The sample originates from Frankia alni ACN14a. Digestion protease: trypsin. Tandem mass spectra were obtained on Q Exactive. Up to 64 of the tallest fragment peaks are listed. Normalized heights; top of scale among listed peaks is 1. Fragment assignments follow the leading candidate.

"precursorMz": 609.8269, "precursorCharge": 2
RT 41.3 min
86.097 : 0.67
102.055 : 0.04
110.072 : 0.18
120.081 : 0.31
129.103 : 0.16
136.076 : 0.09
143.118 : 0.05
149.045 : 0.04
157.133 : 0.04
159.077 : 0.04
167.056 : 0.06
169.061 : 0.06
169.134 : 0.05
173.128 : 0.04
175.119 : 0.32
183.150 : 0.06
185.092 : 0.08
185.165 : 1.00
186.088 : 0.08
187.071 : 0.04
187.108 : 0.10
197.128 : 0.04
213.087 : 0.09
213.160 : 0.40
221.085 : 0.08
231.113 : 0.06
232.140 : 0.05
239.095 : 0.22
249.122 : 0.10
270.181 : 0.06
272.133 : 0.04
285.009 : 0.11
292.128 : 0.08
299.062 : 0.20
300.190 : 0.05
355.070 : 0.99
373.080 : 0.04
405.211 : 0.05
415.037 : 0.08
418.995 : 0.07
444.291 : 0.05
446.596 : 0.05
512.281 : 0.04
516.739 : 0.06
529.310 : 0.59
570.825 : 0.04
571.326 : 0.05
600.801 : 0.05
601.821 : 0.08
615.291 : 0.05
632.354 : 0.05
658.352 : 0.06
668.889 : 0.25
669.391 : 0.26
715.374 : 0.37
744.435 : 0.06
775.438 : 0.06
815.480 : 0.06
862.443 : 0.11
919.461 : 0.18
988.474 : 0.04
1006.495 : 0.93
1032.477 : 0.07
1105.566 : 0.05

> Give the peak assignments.
y1 +R: 175.12
y2 +G: 232.14
y5 +PSI: 529.31
y6 +E: 658.35
y7 +G: 715.37
y8 +F: 862.44
y9 +G: 919.46
y10 +S: 1006.50
y11 +V: 1105.57
b2 +LV: 213.16
b3 +S: 300.19
y5-17: 512.28
a2: 185.17
internal-GE-28: 159.08
internal-GE-18: 169.06
internal-PS: 185.09
internal-GE: 187.07
internal-VS: 187.11
internal-SGF: 292.13
imm. L/I: 86.10
imm. E: 102.06
imm. F: 120.08

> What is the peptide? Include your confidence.
LVSGFGEPSIGR
Estimated probability: 99%

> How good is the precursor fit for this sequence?
By calculation the m/z is 609.8275, which means an error of -1.0 ppm.

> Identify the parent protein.
Protein hesA (hesA2, Q0RBW5), residues 201 to 212.